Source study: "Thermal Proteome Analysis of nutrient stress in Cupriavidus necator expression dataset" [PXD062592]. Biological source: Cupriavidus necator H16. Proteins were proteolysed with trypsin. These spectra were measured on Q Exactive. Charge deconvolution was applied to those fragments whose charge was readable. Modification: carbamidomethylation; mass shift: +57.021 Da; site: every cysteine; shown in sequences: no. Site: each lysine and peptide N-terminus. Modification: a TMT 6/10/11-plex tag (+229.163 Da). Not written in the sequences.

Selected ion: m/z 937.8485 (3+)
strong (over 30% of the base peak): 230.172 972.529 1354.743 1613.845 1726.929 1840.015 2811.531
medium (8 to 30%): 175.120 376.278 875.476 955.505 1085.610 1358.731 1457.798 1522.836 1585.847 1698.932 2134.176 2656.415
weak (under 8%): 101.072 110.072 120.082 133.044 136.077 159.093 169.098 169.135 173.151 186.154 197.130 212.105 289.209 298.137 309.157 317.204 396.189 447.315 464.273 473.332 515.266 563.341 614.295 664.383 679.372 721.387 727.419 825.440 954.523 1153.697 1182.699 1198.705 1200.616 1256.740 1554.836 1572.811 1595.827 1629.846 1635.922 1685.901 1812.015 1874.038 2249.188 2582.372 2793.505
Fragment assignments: y1 (175.12) | y6 (664.38) | y8 (875.48) | y9 (972.53) | y10 (1085.61) | y11 (1198.71) | y12 (1358.73) | y13 (1457.80) | y14 (1572.81) | y15 (1629.85) | y17 (2134.18) | y18 (2249.19) | b1 (317.20) | b2 (464.27) | b3 (563.34) | b5 (825.44) | b6 (1182.70) | b8 (1354.74) | b9++ (727.42) | b10 (1613.85) | b11 (1726.93) | b12 (1840.02) | y9-H2O (954.52) | y9-NH3 (955.51) | b10-H2O (1595.83) | a1 (289.21) | a10 (1585.85) | a11 (1698.93) | a12 (1812.02) | prec (2811.53) | int PN (212.11) | int PPN (309.16) | int PPNS (396.19) | int PPNSFA (614.30) | imm(F) (120.08) | imm(C(cam)) (133.04) | whole tag (230.17)
Proposed sequence: SFVDFKGDVCIIPPNSFALAR
Conf.: high, 99%
Chemical formula: C124[13C]8H205N29[15N]2O34S
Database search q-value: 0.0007
Organism: Cupriavidus necator
Measured neutral mass: 2810.524 Da